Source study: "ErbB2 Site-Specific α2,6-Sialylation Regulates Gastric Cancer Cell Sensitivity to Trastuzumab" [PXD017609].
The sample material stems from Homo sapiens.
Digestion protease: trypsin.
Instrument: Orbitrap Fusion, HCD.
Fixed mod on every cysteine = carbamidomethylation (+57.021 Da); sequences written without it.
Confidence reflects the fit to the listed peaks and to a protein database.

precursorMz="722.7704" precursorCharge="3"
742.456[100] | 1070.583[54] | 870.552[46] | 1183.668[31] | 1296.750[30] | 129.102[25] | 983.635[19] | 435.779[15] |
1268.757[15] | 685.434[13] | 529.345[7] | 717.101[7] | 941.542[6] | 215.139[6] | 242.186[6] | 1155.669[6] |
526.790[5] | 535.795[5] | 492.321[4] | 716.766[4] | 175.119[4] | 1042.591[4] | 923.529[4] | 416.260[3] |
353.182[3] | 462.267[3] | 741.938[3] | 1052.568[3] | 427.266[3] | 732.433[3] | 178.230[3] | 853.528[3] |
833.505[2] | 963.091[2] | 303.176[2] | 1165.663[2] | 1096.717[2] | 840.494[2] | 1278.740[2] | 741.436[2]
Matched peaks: y1+ +R at 175.119; y2+ +Q at 303.176; y3+ +I at 416.260; y4+ +L at 529.345; y6+ +GV at 685.434; y7+ +G at 742.456; y8+ +K at 870.552; y8++ at 435.779; y9+ +L at 983.635; y9++ at 492.321; y10+ +I at 1096.717; b7+ at 840.494; b8+ +T at 941.542; b9+ +E at 1070.583; b9++ at 535.795; b10+ +I at 1183.668; b11+ +L at 1296.750; b13++ +KG at 741.436; y8-NH3+ at 853.528; y8-NH3++ at 427.266; y15-NH3++ at 833.505; b3-H2O+ at 353.182; b8-H2O+ at 923.529; b8-H2O++ at 462.267; b9-H2O+ at 1052.568; b9-H2O++ at 526.790; b10-H2O+ at 1165.663; b11-H2O+ at 1278.740; b13-H2O++ at 732.433; a2+ at 215.139; a9+ at 1042.591; a10+ at 1155.669; a11+ at 1268.757; prec-H2O+++ at 716.766; prec-NH3+++ at 717.101; internal-LK at 242.186; b13++ 13C at 741.938
Possible sequences: {"ELQLRSLTEILKGGVLIQR": "confident"}
Chemical formula: C96H172N28O28
Calculated mass: 2165.2896 Da
Mass error: -0.1 ppm
Matched intensity: 93%
Bond coverage: 11 of 18
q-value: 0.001